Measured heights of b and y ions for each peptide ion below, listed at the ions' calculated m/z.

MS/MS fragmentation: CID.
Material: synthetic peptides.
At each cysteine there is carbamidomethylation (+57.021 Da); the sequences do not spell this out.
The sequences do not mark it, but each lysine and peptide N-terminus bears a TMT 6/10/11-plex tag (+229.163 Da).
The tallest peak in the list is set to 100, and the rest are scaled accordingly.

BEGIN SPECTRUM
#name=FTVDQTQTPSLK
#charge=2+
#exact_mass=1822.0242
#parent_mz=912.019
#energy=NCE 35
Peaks
376.276	20.0 = y1
377.239	12.0 = b1
478.286	14.0 = b2
489.360	7.0 = y2
576.392	5.0 = y3
577.355	13.0 = b3
673.380	3.0 = y10++
673.445	89.0 = y4
692.382	100.0 = b4
774.492	26.0 = y5
820.440	20.0 = b5
921.488	8.0 = b6
1003.599	19.0 = y7
1049.547	22.0 = b7
1131.657	50.0 = y8
1150.594	34.0 = b8
1246.684	21.0 = y9
1247.647	9.0 = b9
1334.679	4.0 = b10
1345.752	8.0 = y10
1446.800	12.0 = y11
1447.763	15.0 = b11
END SPECTRUM

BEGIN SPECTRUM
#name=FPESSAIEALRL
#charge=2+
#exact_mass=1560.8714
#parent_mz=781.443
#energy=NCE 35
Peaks
377.239	36.5 = b1
472.324	15.3 = y4
593.327	2.4 = y11++
601.367	3.5 = y5
603.334	12.9 = b3
690.366	3.5 = b4
714.451	2.4 = y6
715.896	30.6 = b11++
785.488	2.4 = y7
848.435	11.8 = b6
872.520	3.5 = y8
959.552	18.8 = y9
961.519	9.4 = b7
1088.595	2.4 = y10
1090.562	20.0 = b8
1161.599	5.9 = b9
1185.647	100.0 = y11
1274.683	3.5 = b10
END SPECTRUM

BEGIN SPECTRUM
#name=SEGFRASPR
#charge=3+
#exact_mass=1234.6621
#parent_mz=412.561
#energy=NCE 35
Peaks
175.119	9.0 = y1
272.172	6.0 = y2
293.675	1.0 = y5++
317.202	5.0 = b1
359.204	11.0 = y3
367.209	4.0 = y6++
395.720	100.0 = y7++
403.722	36.0 = b5++
430.241	26.0 = y4
439.240	4.0 = b6++
446.245	33.0 = b2
460.241	4.0 = y8++
482.756	35.0 = b7++
503.266	21.0 = b3
531.282	10.0 = b8++
650.335	6.0 = b4
790.432	1.0 = y7
END SPECTRUM

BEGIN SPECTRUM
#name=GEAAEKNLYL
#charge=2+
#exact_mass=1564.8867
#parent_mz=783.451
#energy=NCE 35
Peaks
287.192	2.0 = b1
416.234	11.0 = b2
487.271	6.0 = b3
522.292	11.0 = y4
558.308	7.0 = b4
579.830	55.0 = b7++
636.372	89.0 = b8++
687.351	17.0 = b5
717.903	100.0 = b9++
879.550	16.0 = y5
1008.593	7.0 = y6
1044.609	1.0 = b6
1079.630	8.0 = y7
1150.667	14.0 = y8
1279.710	4.0 = y9
END SPECTRUM

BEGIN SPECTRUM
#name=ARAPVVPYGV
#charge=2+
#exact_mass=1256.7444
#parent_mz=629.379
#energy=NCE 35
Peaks
338.171	5.0 = y3
362.737	6.0 = b5++
412.271	20.0 = b6++
435.224	42.0 = y4
457.308	3.0 = b2
460.798	32.0 = b7++
528.346	19.0 = b3
534.292	5.0 = y5
542.329	30.0 = b8++
570.840	41.0 = b9++
724.467	10.0 = b5
730.413	1.0 = y7
801.451	1.0 = y8
823.535	100.0 = b6
957.552	1.0 = y9
1083.651	3.0 = b8
END SPECTRUM

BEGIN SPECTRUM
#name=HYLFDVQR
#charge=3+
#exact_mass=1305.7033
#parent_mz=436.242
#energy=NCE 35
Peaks
175.119	3.0 = y1
265.650	24.0 = b2++
303.178	10.0 = y2
322.192	65.0 = b3++
332.674	15.0 = y5++
367.229	35.0 = b1
389.216	7.0 = y6++
395.726	24.0 = b4++
402.246	25.0 = y3
453.240	38.0 = b5++
470.748	6.0 = y7++
502.774	3.0 = b6++
517.273	55.0 = y4
530.292	61.0 = b2
566.803	3.0 = b7++
643.377	29.0 = b3
664.341	100.0 = y5
777.425	6.0 = y6
790.445	1.0 = b4
905.472	1.0 = b5
END SPECTRUM

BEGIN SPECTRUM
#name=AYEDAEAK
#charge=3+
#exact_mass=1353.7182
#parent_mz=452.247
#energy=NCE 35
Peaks
224.160	1.0 = y2++
288.681	5.0 = y3++
301.207	4.0 = b1
324.200	10.0 = y4++
376.276	92.0 = y1
381.713	19.0 = y5++
446.235	32.0 = y6++
447.313	100.0 = y2
464.271	11.0 = b2
527.766	1.0 = y7++
576.355	44.0 = y3
593.313	14.0 = b3
647.393	7.0 = y4
708.340	14.0 = b4
762.419	1.0 = y5
779.377	8.0 = b5
END SPECTRUM